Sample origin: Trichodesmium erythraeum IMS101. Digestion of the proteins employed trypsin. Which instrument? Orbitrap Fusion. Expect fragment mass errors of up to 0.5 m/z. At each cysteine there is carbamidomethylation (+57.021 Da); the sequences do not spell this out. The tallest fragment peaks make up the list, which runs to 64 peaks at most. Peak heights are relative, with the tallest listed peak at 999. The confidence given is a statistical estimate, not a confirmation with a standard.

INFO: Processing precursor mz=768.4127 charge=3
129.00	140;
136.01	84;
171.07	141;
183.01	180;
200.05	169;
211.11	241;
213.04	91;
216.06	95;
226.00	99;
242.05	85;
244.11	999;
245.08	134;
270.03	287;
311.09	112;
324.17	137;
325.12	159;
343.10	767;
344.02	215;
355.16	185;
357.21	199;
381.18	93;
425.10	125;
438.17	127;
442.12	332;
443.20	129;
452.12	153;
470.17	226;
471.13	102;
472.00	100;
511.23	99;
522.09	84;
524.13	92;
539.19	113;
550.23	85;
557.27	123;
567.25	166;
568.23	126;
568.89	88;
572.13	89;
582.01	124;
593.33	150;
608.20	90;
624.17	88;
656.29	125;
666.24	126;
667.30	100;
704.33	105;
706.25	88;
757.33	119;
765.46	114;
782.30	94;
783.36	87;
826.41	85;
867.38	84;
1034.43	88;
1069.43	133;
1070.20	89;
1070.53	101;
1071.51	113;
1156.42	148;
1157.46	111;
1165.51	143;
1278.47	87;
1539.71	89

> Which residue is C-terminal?
Lysine, symbol K.

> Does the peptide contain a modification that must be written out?
None.

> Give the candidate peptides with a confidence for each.
NEVVPILPDGLSSDYFSLLPK (prob. 99%)

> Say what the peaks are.
* 244.11 = y2
* 357.21 = y3
* 470.17 = y4
* 557.27 = y5
* 704.33 = y6
* 867.38 = y7
* 1069.43 = y9
* 1156.42 = y10
* 826.41 = y15^2
* 343.10 = b3
* 442.12 = b4
* 539.19 = b5
* 765.46 = b7
* 1034.43 = b10
* 129.00 = y1-H2O
* 325.12 = b3-H2O
* 425.10 = b4-NH3
* 216.06 = a2
* 511.23 = a5
* 226.00 = b2-H2O or y2-H2O
* 136.01 = immonium Y
* 443.20 = b4 isotope
* 1157.46 = y10 isotope